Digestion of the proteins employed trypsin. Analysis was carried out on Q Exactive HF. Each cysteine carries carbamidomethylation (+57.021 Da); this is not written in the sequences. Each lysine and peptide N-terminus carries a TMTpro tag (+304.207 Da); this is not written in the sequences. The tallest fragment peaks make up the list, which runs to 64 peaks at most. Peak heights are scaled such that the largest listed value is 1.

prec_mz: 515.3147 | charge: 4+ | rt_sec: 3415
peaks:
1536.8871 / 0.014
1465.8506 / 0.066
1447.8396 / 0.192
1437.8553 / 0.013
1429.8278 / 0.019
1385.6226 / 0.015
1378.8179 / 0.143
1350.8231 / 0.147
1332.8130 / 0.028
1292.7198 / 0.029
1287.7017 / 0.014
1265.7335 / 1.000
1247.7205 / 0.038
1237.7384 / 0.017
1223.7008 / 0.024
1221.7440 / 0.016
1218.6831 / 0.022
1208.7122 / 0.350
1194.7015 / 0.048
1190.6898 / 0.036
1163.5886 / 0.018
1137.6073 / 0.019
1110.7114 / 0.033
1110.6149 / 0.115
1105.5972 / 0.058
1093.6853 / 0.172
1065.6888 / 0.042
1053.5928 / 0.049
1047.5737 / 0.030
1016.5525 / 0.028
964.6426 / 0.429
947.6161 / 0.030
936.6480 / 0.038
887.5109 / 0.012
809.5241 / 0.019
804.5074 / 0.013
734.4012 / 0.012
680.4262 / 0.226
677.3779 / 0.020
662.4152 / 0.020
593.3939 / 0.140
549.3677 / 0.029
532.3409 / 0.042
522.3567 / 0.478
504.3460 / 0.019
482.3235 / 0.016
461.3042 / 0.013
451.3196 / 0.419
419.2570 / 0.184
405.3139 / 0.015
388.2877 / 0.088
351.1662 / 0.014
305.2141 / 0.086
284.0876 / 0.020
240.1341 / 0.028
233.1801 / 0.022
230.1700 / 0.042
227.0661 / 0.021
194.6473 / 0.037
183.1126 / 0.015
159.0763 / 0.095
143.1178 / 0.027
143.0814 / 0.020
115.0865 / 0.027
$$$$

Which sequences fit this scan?
- NLKEDGISAAK [0.99]

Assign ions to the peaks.
451.3196: y1 | 522.3567: y2 | 593.3939: y3 | 680.4262: y4 | 419.2570: b1 | 532.3409: b2 | 964.6426: b3 | 1093.6853: b4 | 1208.7122: b5 | 1265.7335: b6 | 1378.8179: b7 | 1465.8506: b8 | 1536.8871: b9 | 662.4152: y4-H2O | 947.6161: b3-NH3 | 1247.7205: b6-H2O | 1447.8396: b8-H2O | 504.3460: a2 | 936.6480: a3 | 1065.6888: a4 | 1237.7384: a6 | 1350.8231: a7 | 1437.8553: a8 | 115.0865: int. AA-CO | 143.0814: int. AA | 159.0763: int. SA | 677.3779: int. KED | 734.4012: int. KEDG | 305.2141: whole tag

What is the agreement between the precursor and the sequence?
m/z (calc) = 515.3148; error = -0.3 ppm.

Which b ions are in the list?
b1, b2, b3, b4, b5, b6, b7, b8 and b9.